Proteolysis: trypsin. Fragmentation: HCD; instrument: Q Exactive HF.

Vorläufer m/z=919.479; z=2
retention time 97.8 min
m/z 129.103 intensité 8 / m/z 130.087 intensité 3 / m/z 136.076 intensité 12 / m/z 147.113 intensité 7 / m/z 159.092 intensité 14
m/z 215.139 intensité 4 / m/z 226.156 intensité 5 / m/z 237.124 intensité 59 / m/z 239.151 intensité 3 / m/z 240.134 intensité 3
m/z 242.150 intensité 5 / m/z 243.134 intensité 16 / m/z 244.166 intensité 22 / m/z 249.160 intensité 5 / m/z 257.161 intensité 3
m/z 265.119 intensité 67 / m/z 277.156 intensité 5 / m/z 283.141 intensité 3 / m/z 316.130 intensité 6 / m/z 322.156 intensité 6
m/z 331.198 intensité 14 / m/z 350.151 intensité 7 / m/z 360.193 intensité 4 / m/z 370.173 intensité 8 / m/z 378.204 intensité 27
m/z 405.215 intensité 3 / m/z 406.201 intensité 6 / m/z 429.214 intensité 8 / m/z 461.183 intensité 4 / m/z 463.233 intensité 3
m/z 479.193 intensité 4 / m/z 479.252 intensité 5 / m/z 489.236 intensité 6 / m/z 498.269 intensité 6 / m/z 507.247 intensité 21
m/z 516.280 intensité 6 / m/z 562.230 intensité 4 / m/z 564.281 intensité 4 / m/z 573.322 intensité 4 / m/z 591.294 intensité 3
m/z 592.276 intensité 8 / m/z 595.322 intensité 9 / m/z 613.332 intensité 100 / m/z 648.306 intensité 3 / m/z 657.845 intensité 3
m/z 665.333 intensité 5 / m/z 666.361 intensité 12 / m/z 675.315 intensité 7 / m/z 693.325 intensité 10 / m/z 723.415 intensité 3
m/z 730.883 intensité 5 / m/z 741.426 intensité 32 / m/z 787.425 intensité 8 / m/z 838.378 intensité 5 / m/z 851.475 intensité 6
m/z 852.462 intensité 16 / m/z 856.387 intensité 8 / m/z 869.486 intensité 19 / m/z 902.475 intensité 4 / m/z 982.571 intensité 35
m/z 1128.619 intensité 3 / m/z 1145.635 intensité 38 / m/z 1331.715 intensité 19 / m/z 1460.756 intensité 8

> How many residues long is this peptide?
The peptide is 15 residues long.

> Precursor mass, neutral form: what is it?
1836.943 Da. Working: subtract the proton mass 1.00728 from the m/z, then multiply by 2.

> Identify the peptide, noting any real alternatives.
TYLEWYLQKPGQSPK
Probability: 99%

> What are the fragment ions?
129.103: y1-H2O
130.087: y1-NH3
136.076: immonium Y
147.113: y1
159.092: immonium W
215.139: int LE-CO
226.156: y2-H2O
237.124: a2
242.150: int LQ
243.134: int LE
244.166: y2
249.160: int YL-CO
257.161: int QK
265.119: b2
277.156: int YL
283.141: int PGQ
316.130: int EW
322.156: int WY-CO
331.198: y3
350.151: int WY
360.193: b3-H2O
370.173: int PGQS
378.204: b3
405.215: int YLQ
406.201: int YLE
429.214: int LEW
461.183: int EWY-H2O
463.233: int WYL
479.193: int EWY
479.252: a4
489.236: b4-H2O
498.269: y5-H2O
507.247: b4
516.280: y5
573.322: y10^2
591.294: int WYLQ
592.276: int YLEW
595.322: y6-H2O
613.332: y6
657.845: y11-NH3^2
665.333: a5
666.361: y11^2
675.315: b5-H2O
693.325: b5
723.415: y7-H2O
730.883: y12^2
741.426: y7
787.425: y13^2
838.378: b6-H2O
851.475: y8-H2O
852.462: y8-NH3
856.387: b6
869.486: y8
982.571: y9
1145.635: y10
1331.715: y11
1460.756: y12